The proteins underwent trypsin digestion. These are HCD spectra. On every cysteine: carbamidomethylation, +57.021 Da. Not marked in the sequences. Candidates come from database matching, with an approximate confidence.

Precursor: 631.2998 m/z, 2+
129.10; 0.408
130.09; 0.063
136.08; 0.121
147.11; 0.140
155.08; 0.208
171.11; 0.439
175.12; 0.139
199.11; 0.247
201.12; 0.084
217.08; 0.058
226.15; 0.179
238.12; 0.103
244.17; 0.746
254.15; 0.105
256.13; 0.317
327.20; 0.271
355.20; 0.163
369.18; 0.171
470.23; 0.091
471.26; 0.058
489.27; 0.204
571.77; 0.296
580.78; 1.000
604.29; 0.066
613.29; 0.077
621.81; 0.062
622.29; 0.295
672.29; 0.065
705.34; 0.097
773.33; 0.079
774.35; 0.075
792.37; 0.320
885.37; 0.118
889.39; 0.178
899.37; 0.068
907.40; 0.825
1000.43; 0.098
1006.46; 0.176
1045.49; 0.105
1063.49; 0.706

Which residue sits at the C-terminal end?
The residue is lysine (K).

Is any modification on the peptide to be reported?
Negative.

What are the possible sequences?
TPGVDSTDSGTPK - very high

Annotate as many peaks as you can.
y1-18 at 129.10; y1-17 at 130.09; y1 at 147.11; int(PG) at 155.08; a2 at 171.11; b2 at 199.11; int(TD) at 217.08; y2-18 at 226.15; b3-18 at 238.12; y2 at 244.17; int(PGV) at 254.15; b3 at 256.13; y3-18 at 327.20; b4 at 355.20; int(PGVD) at 369.18; b5 at 470.23; y5-18 at 471.26; y5 at 489.27; y12-18(2+) at 571.77; y12(2+) at 580.78; precursor-18(2+) at 622.29; y7 at 705.34; b8 at 773.33; y8 at 792.37; y9-18 at 889.39; b10-18 at 899.37; y9 at 907.40; b11-18 at 1000.43; y10 at 1006.46; y11-18 at 1045.49; y11 at 1063.49

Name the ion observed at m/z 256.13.
The signal at m/z 256.13 is annotated b3: the first 3 residues (TPG), charge 1+.

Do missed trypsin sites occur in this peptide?
Zero.

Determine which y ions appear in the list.
y1, y2, y5, y7, y8, y9, y10, y11 and y12.